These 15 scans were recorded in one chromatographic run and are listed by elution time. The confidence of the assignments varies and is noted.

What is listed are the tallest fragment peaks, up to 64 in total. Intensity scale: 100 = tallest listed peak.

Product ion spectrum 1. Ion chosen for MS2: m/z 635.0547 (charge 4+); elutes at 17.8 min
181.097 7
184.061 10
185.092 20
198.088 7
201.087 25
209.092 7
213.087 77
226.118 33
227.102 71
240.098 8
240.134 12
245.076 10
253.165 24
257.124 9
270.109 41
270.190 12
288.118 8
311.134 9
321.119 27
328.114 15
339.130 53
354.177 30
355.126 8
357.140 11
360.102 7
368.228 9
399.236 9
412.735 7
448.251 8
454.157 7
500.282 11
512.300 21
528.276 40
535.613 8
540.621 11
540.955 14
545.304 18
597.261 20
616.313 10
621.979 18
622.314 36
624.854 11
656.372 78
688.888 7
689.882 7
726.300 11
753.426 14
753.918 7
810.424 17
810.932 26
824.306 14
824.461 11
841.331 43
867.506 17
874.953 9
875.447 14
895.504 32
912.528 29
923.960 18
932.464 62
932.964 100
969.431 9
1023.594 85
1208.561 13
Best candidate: LREEKPAAKPQQQDEDPDGSAEP isolated at M+2 0.98
Chemical formula: C105H167N31O42
Matched intensity: 67%
Cleavages seen: 13 of 22
Protein: T-complex protein 1 subunit gamma (LMXM_23_1220, E9AWE0)
Observed mass: 2536.190 Da (M+2 peak)
Annotation:
y2-18: 227.102
int. PAA: 240.134
b2-17: 253.165
int. PDG: 270.109
b2: 270.190
int. SAE: 288.118
int. DPD: 328.114
int. PQQ: 354.177
int. PDGS: 357.140
int. DED: 360.102
int. KPAA: 368.228
b3: 399.236
b7^2+: 412.735
b8^2+: 448.251
a4: 500.282
b9^2+: 512.300
b4: 528.276
b14^3+: 540.621
b14^3+ 13C: 540.955
int. PQQQD: 597.261
b16^3+: 621.979
b16^3+ 13C: 622.314
b11^2+: 624.854
b5: 656.372
b12^2+: 688.888
int. PQQQDE: 726.300
b6: 753.426
b14^2+: 810.424
b14^2+ 13C: 810.932
b7: 824.461
a8: 867.506
b15^2+: 874.953
b15^2+ 13C: 875.447
b8: 895.504
b16-17^2+: 923.960
b16^2+: 932.464
b16^2+ 13C: 932.964
b9: 1023.594

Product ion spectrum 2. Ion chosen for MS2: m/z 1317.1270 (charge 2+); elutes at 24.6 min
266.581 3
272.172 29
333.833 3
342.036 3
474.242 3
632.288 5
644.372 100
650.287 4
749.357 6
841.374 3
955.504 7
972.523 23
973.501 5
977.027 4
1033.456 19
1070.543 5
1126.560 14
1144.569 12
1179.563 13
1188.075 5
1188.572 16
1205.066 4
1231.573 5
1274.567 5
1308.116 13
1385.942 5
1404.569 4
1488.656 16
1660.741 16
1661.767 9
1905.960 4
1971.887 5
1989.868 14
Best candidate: AADGPHTVHTTADVDGN(+0.98)GRDPATSIR isolated at M+1 0.90
Chemical formula: C107H170N36O42
Matched intensity: 67%
Cleavages seen: 7 of 25
Protein: Uncharacterized protein (LMXM_30_1680, E9B1W8)
Observed mass: 2632.239 Da (M+1 peak)
Annotation:
b7-18: 632.288
y6: 644.372
b7: 650.287
b8: 749.357
y9-17: 955.504
y9: 972.523
y11-18: 1126.560
y11: 1144.569
y23-17^2+: 1179.563
y23^2+: 1188.075
y23^2+ 13C: 1188.572
b13: 1274.567
precursor-17^2+: 1308.116
b15: 1488.656
b17: 1660.741

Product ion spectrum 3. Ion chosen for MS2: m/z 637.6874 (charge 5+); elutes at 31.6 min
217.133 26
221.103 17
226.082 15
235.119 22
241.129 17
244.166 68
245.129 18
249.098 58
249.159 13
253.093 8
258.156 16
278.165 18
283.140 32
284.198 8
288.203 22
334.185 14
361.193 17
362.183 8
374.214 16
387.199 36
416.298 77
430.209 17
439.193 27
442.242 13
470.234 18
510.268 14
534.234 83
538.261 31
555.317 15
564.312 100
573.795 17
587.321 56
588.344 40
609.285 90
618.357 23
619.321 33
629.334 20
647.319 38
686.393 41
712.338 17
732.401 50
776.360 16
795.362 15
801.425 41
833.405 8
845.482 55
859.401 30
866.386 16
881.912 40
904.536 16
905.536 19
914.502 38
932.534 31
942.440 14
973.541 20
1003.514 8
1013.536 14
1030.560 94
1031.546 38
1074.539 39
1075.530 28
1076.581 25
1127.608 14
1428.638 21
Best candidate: TREM(+15.99)IENC(+57.02)ENQPHVC(+57.02)GHC(+57.02)LDVNVQAR isolated at M+2 0.85
Chemical formula: C126H204N44O45S4
Matched intensity: 27%
Cleavages seen: 12 of 25
Protein: Uncharacterized protein (LMXM_31_0350, E9B2F6)
Observed mass: 3183.401 Da (M+2 peak)
Annotation:
b2-17: 241.129
b2: 258.156
int. PHV: 334.185
y3: 374.214
b3: 387.199
b4-64: 470.234
b4: 534.234
y5: 587.321
a5: 619.321
b5: 647.319
y6: 686.393
b6: 776.360
y7: 801.425
y8: 914.502
y9: 1074.539
y12: 1428.638

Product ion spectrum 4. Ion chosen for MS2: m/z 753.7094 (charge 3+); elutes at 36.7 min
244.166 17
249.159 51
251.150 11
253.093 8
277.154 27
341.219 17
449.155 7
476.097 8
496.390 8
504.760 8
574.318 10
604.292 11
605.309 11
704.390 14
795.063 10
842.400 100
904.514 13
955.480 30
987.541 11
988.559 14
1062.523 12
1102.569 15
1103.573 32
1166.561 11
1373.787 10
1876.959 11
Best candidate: IEREQADIHDM(+15.99)SLVETSLR isolated at M+1 0.90
Chemical formula: C93H156N28O35S
Matched intensity: 50%
Cleavages seen: 6 of 18
Protein: Uncharacterized protein (LMXM_34_3720, E9B6Q0)
Observed mass: 2258.106 Da (M+1 peak)
Annotation:
b10^2+: 604.292
y6: 704.390
b7: 842.400
y8: 904.514
b8: 955.480
y9-64: 987.541
y10-64: 1102.569
y10-64 13C: 1103.573
y10: 1166.561

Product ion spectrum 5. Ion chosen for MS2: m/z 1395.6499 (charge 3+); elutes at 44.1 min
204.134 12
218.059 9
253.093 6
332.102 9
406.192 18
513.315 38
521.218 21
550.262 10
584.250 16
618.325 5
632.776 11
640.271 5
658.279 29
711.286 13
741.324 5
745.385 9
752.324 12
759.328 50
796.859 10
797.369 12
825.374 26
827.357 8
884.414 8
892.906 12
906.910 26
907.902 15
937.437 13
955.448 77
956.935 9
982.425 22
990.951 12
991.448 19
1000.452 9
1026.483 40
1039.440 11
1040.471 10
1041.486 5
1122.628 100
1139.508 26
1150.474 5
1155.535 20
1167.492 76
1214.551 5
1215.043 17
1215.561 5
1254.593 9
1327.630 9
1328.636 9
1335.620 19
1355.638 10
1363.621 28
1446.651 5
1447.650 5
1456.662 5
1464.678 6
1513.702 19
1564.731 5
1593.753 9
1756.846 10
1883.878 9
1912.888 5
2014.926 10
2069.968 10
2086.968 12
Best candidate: GC(+57.02)NLEHRDGQPVTQGYVSVASGDLEGTTVEAPVTHDSDGK isolated at M+2 0.99
Chemical formula: C173H272N52O67S
Matched intensity: 67%
Cleavages seen: 25 of 39
Protein: C2 domain-containing protein (LMXM_14_1440, E9APZ2)
Observed mass: 4183.928 Da (M+2 peak)
Annotation:
y2: 204.134
b2: 218.059
int. HD: 253.093
b3: 332.102
y4: 406.192
y5: 521.218
int. PVTHD: 550.262
b10^2+: 584.250
b11^2+: 632.776
y6-18: 640.271
y6: 658.279
b6: 711.286
y7-18: 741.324
y7: 759.328
b14^2+: 796.859
b15^2+: 825.374
b16^2+: 906.910
y9-18: 937.437
y9: 955.448
b8: 982.425
b18-18^2+: 990.951
b18-17^2+: 991.448
y10: 1026.483
b9: 1039.440
b19-18^2+: 1040.471
b10-17: 1150.474
y11: 1155.535
b10: 1167.492
b23^2+: 1214.551
b23^2+ 13C: 1215.043
y12: 1254.593
b25^2+: 1335.620
y13: 1355.638
b12: 1363.621
b13-18: 1446.651
b13-17: 1447.650
b13: 1464.678
y15: 1513.702
y20: 2014.926

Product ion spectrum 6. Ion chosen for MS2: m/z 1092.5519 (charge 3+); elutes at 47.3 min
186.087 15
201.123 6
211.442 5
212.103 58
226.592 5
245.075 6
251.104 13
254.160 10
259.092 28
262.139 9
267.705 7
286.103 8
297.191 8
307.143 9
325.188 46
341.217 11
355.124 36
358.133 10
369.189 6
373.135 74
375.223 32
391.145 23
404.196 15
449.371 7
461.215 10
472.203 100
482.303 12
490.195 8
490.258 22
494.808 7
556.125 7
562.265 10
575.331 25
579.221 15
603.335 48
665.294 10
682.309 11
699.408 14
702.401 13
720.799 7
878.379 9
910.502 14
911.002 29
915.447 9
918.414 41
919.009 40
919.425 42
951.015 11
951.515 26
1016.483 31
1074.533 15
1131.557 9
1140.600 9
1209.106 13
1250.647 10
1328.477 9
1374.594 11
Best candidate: NAGDPNILHYYDPNIDSM(+15.99)PAAPPRRPIPR isolated at M+2 0.60
Observed mass: 3274.634 Da (M+2 peak)
Annotation:
b2: 186.087
y2-18: 254.160
b4: 358.133
y4: 482.303
y8^2+: 494.808
b7-17: 665.294
b7: 682.309
y17-64^2+: 919.009
y17^2+: 951.015
y17^2+ 13C: 951.515

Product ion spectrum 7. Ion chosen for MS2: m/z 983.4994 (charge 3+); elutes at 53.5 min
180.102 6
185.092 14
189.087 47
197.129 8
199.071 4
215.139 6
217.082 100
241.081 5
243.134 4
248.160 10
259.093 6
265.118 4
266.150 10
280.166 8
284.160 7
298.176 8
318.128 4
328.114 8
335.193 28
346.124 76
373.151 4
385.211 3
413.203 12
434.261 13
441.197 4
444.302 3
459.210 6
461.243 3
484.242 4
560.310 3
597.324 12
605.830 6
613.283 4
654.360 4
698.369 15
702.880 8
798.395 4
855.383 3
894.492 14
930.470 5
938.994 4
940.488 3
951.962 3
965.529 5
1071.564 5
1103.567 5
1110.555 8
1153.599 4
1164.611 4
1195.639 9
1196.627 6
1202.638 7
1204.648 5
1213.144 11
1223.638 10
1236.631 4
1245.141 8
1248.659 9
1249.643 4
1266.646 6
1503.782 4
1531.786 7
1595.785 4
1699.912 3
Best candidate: SEELPSVEAENQVRLPGM(+15.99)APVTYVSTK isolated at M+1 0.90; or SEELPSVEAENQVRLP(+15.99)GMAPVTYVSTK isolated at M+1 0.05
Chemical formula: C127H207N33O45S
Matched intensity: 79%
Cleavages seen: 13 of 26
Observed mass: 2947.476 Da (M+1 peak)
Annotation for the first candidate:
int. PS: 185.092
a2: 189.087
int. PV: 197.129
b2-18: 199.071
int. EL-28: 215.139
b2: 217.082
int. EE-18: 241.081
int. EL: 243.134
y2: 248.160
int. EE: 259.093
int. TY: 265.118
int. PSV-18: 266.150
int. LPS-18: 280.166
int. PSV: 284.160
int. LPS: 298.176
a3: 318.128
b3-18: 328.114
y3: 335.193
b3: 346.124
int. PSVE: 413.203
y4: 434.261
b4-18: 441.197
b4: 459.210
int. PVTY: 461.243
int. PSVEA: 484.242
int. PVTYV: 560.310
y5: 597.324
int. PSVEAE: 613.283
y6: 698.369
y8: 894.492
y17^2+: 938.994
y9: 965.529
y20-64^2+: 1071.564
y20^2+: 1103.567
y12-64: 1202.638
y23-64^2+: 1213.144
y23-17^2+: 1236.631
y23^2+: 1245.141
y12: 1266.646

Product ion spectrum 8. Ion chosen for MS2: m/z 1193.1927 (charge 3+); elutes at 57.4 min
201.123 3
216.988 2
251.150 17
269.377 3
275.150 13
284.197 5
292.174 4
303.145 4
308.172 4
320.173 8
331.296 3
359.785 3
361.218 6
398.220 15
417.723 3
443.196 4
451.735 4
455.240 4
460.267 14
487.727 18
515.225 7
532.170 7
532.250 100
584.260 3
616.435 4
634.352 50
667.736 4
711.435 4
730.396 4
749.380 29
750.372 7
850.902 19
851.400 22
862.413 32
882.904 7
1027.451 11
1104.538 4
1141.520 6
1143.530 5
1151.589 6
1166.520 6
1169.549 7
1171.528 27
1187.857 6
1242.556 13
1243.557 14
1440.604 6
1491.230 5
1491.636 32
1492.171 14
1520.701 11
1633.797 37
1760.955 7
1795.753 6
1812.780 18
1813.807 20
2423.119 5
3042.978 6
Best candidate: RYPN(+0.98)GNRDSVGAM(+15.99)LTDEYFMTNYDDSTITGR isolated at M+1 0.90
Chemical formula: C150H226N42O56S2
Matched intensity: 44%
Cleavages seen: 8 of 30
Protein: Flagellum targeting protein kharon1 (LMXM_36_5850, E9AU20)
Observed mass: 3576.556 Da (M+1 peak)
Annotation:
a2: 292.174
b2-17: 303.145
b2: 320.173
b8^2+: 487.727
b4-17: 515.225
b4: 532.250
y6: 634.352
y7: 749.380
b16^2+: 882.904
y10: 1141.520
b10-17: 1143.530
precursor-64^3+: 1171.528
y11: 1242.556
y11 13C: 1243.557
y15-17: 1795.753
y15: 1812.780

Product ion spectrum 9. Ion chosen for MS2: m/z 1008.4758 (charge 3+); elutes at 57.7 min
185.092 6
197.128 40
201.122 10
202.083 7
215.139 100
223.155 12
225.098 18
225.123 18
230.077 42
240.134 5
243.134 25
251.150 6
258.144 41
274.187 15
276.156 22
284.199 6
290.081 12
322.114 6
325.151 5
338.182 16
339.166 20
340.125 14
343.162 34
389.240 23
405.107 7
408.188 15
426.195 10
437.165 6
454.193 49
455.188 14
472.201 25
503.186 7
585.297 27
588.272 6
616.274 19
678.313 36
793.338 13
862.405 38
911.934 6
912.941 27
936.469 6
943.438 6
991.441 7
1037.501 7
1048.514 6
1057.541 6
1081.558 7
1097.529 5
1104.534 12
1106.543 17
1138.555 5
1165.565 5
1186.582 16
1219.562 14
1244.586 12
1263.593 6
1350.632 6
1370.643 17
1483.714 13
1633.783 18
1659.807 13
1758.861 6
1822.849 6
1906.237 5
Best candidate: EINDLYDSHIVANLRM(+15.99)DTIDC(+57.02)EIEK isolated at M+1 0.90
Chemical formula: C127H204N34O47S2
Matched intensity: 68%
Cleavages seen: 10 of 24
Protein: Uncharacterized protein (LMXM_27_1220, E9AZ25)
Observed mass: 3022.406 Da (M+1 peak)
Annotation:
int. ND-28: 202.083
a2: 215.139
int. HI-28: 223.155
int. SH: 225.098
b2-18: 225.123
int. ND: 230.077
b2: 243.134
int. HI: 251.150
y2-18: 258.144
y2: 276.156
int. IVA: 284.199
int. C(+57.02)E: 290.081
int. DSH-18: 322.114
int. SHI: 338.182
b3-18: 339.166
int. DSH: 340.125
int. IND: 343.162
y3: 389.240
int. DC(+57.02)E: 405.107
b4-18: 454.193
b4: 472.201
int. YDSH: 503.186
b5: 585.297
y5: 678.313
y6: 793.338
y14^2+: 862.405
y15^2+: 911.934
b19-18^2+: 1106.543
y20^2+: 1219.562
b12: 1370.643
y14-64: 1659.807
y15-64: 1758.861
y15: 1822.849

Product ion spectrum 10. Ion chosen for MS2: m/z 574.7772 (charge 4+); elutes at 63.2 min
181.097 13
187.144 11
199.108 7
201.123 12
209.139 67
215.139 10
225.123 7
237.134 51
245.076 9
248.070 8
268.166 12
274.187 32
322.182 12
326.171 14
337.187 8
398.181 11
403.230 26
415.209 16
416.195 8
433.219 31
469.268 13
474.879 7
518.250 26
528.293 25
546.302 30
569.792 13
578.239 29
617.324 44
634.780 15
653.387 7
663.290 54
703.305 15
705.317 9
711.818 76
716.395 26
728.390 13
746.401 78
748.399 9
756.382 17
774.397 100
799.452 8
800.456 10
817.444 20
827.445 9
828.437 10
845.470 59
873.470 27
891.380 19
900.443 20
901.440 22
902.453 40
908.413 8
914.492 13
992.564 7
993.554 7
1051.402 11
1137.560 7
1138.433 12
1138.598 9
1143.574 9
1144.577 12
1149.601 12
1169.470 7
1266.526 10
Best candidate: EFRLPMVPGLSC(+57.02)GEEMMRR isolated at M+1 0.99
Chemical formula: C96H159N29O28S4
Matched intensity: 50%
Cleavages seen: 9 of 18
Protein: DM10 domain-containing protein (LMXM_27_0870, E9AYY9)
Observed mass: 2295.080 Da (M+1 peak)
Annotation:
int. PGL: 268.166
b5^2+: 322.182
b3-18: 415.209
b3-17: 416.195
b3: 433.219
y12^3+: 474.879
b4-18: 528.293
b4: 546.302
y9^2+: 578.239
y10^2+: 634.780
y11^2+: 663.290
y12-17^2+: 703.305
y5-17: 705.317
y12^2+: 711.818
a6: 746.401
b6-18: 756.382
b6: 774.397
a7: 845.470
b7: 873.470
y7-17: 891.380
y7: 908.413
y8-17: 1051.402
y9-17: 1138.433

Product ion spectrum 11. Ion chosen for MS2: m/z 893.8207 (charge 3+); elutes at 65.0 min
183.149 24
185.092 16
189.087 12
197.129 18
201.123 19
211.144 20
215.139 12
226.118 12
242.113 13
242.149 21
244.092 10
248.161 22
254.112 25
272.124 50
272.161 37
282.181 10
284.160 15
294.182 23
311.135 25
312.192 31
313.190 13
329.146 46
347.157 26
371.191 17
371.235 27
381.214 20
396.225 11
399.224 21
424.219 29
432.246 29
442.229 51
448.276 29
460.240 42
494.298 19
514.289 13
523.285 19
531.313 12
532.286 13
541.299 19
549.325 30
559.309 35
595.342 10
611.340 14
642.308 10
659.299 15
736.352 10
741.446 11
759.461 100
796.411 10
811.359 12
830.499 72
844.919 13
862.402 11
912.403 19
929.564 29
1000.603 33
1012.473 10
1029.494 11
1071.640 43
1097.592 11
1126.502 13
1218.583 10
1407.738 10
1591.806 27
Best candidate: STTGLVGPSSTSAASTTVAAVAPLTSLTK isolated at M+3 0.90
Chemical formula: C114H198N30O43
Matched intensity: 66%
Cleavages seen: 12 of 28
Protein: EF-hand domain-containing protein (LMXM_11_0810, E9ANM5)
Observed mass: 2678.440 Da (M+3 peak)
Annotation:
int. PL-28: 183.149
int. PS: 185.092
b2: 189.087
int. LT-18: 197.129
int. TV: 201.123
int. PL: 211.144
int. LT: 215.139
int. GPS: 242.113
int. VAA: 242.149
y2: 248.161
b3-18: 272.124
int. TGL: 272.161
int. APL: 282.181
int. PLT-18: 294.182
int. PLT: 312.192
b4-18: 329.146
b4: 347.157
int. PLTS: 399.224
a5: 432.246
b5-18: 442.229
y4: 448.276
b5: 460.240
y5-18: 531.313
b6-18: 541.299
y5: 549.325
b6: 559.309
y7-18: 741.446
y7: 759.461
y8: 830.499
y9: 929.564
y10: 1000.603
y11: 1071.640

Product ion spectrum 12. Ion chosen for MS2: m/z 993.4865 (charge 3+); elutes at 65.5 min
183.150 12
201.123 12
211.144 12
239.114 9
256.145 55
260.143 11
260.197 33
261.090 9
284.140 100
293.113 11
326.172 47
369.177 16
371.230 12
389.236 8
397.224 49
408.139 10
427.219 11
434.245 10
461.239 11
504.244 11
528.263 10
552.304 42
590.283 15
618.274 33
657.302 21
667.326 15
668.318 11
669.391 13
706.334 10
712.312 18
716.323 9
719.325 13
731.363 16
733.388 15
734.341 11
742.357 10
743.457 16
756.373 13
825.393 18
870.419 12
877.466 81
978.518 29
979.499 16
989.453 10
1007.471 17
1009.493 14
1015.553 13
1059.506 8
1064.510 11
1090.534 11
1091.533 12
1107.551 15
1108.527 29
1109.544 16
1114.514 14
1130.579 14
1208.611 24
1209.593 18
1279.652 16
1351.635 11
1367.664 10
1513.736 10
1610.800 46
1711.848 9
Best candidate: MKPWLMEVNHTPSFATETPLDYEIK isolated at M+1 0.98
Chemical formula: C136H205N31O40S2
Matched intensity: 49%
Cleavages seen: 13 of 24
Protein: Tubulin-tyrsoine ligase-like protein (LMXM_11_0400, E9ANI6)
Observed mass: 2977.438 Da (M+1 peak)
Annotation:
b2: 260.143
y2: 260.197
int. PLD: 326.172
y3-18: 371.230
y3: 389.236
int. PWL: 397.224
int. DYE: 408.139
int. TPLD: 427.219
int. PSFAT: 504.244
int. PWLM: 528.263
y4: 552.304
int. PLDYE: 618.274
y5: 667.326
int. PLDYEI: 731.363
int. PWLMEV: 756.373
y7: 877.466
y8: 978.518
y9-17: 1090.534
y9-17 13C: 1091.533
y9: 1107.551
y10: 1208.611
y21-17^2+: 1209.593
y11: 1279.652
b11: 1367.664
y13: 1513.736
y14: 1610.800
y15: 1711.848

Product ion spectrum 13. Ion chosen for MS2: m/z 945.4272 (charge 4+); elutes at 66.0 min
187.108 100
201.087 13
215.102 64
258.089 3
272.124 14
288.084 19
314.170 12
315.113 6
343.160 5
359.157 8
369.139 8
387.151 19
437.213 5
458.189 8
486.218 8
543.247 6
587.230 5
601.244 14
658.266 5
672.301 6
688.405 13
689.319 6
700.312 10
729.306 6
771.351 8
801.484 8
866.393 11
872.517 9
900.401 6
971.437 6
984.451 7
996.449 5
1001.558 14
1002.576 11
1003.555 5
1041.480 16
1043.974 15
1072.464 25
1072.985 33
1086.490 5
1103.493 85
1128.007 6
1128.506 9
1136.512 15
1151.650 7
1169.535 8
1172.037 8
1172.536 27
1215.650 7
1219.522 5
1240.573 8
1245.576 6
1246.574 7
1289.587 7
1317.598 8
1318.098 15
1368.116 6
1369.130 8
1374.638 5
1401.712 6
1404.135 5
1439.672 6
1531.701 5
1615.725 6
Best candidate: DVVDGDVAEAATGSFAQGPC(+57.02)VVQERDPWMYSYTR isolated at M+2 0.85; or DVVDGDVAEAATGSFAQGPC(+57.02)VVQ(+0.98)ERDPWMYSYTR isolated at M+1 0.10
Chemical formula: C163H242N44O56S2
Matched intensity: 65%
Cleavages seen: 17 of 33
Protein: Paraflagellar rod component (LMXM_36_5870, E9AU22)
Observed mass: 3777.680 Da (M+2 peak)
Annotation for the first candidate:
a2: 187.108
int. AE: 201.087
b2: 215.102
int. PC(+57.02): 258.089
int. VDG: 272.124
int. DGD: 288.084
b3: 314.170
int. GPC(+57.02): 315.113
int. GDVA: 343.160
int. VDGD: 387.151
b5: 486.218
y8-18^2+: 543.247
b6: 601.244
y5-17: 672.301
y5: 689.319
b7: 700.312
b8: 771.351
b9: 900.401
b10: 971.437
y16^2+: 1043.974
y8: 1103.493
y18-17^2+: 1128.007
y18-17^2+ 13C: 1128.506
y18^2+: 1136.512
y19^2+: 1172.037
y19^2+ 13C: 1172.536
y20^2+: 1245.576
y22^2+: 1317.598
y22^2+ 13C: 1318.098
y23^2+: 1368.116
y10: 1374.638
b17-18: 1615.725

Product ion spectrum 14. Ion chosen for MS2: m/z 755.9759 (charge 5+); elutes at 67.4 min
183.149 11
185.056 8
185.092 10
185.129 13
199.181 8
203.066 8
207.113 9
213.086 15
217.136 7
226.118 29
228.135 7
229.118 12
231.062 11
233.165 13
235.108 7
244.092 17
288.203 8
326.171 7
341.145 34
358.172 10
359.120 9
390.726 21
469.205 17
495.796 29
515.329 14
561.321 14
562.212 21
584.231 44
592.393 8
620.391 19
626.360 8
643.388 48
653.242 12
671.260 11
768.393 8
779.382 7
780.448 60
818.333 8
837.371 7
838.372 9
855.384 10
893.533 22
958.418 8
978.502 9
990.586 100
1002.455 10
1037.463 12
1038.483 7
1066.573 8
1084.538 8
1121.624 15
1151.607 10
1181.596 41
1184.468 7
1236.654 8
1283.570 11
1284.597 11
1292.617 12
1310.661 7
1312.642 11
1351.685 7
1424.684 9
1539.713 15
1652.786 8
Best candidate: IAPQDQDSFLDDQPGVRPIPSFDDMPLHQNLLR isolated at M+1 0.80; or IAPQDQDSFLDDQ(+0.98)PGVRPIPSFDDMPLHQNLLR 0.10
Protein: Probable eukaryotic initiation factor 4A (LMXM_01_0770, E9AJG4)
Observed mass: 3774.843 Da (M+1 peak)
Annotation for the first candidate:
int. DS-18: 185.056
int. PS: 185.092
b2: 185.129
int. DS: 203.066
int. SF-28: 207.113
int. PQ: 226.118
int. NL: 228.135
int. LD: 229.118
int. DD: 231.062
int. SF: 235.108
int. QD: 244.092
y2: 288.203
int. PQD: 341.145
int. DQD: 359.120
y6^2+: 390.726
int. PQDQ: 469.205
y8^2+: 495.796
y4: 515.329
y9^2+: 561.321
int. PSFDD: 562.212
int. PQDQD: 584.231
int. PGVRPI: 620.391
y5-17: 626.360
y5: 643.388
int. PQDQDS: 671.260
y6: 780.448
b8-18: 837.371
b8-18 13C: 838.372
b8: 855.384
y7: 893.533
y8: 990.586
b9: 1002.455
y9: 1121.624
y20^2+: 1151.607
y10: 1236.654
y11: 1351.685

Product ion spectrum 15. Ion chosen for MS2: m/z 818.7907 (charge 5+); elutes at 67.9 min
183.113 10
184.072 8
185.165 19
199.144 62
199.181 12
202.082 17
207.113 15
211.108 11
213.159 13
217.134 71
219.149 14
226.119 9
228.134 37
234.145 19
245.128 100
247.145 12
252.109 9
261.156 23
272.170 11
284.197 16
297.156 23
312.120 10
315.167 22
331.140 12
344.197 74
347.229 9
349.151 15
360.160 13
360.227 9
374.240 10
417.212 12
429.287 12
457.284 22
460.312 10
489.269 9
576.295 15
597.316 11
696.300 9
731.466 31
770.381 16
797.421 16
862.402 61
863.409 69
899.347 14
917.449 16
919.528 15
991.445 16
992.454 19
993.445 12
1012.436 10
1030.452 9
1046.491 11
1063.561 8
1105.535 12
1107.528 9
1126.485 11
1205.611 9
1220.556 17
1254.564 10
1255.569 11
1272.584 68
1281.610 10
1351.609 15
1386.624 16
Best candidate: VVLNSFPFVILNSDEHSLNYM(+15.99)EHNPEEFGHSDINK isolated at M+2 0.75; or VVLN(+0.98)SFPFVILNSDEHSLNYM(+15.99)EHNPEEFGHSDINK isolated at M+1 0.05
Observed mass: 4088.917 Da (M+2 peak)
Annotation for the first candidate:
b2: 199.144
y2: 261.156
int. LNS-18: 297.156
int. LNS: 315.167
int. NSF-18: 331.140
int. PFV: 344.197
int. NSF: 349.151
int. FVI: 360.227
y3: 374.240
int. PFVI: 457.284
y4: 489.269
y5: 576.295
y7: 770.381
y8: 917.449
y9: 1046.491
b19^2+: 1063.561
y11-18: 1254.564
y11-17: 1255.569
y11: 1272.584
y12: 1386.624

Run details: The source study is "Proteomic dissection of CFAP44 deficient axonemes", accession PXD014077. Species of origin: Leishmania mexicana MHOM/GT/2001/U1103. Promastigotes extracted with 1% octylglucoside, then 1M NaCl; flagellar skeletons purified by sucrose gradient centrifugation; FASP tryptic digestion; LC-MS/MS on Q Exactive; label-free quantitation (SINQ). Experimental condition: strain: MHOM/GT/2001/U1103 Cas9 T7; material: flagellar skeletons (axonemes) of promastigotes; genotype: parental (Cas9 T7); extract: detergent- and salt-insoluble flagellar skeleton fraction. The peptides result from digestion with trypsin. Fragment spectra were generated by HCD and measured on Q Exactive.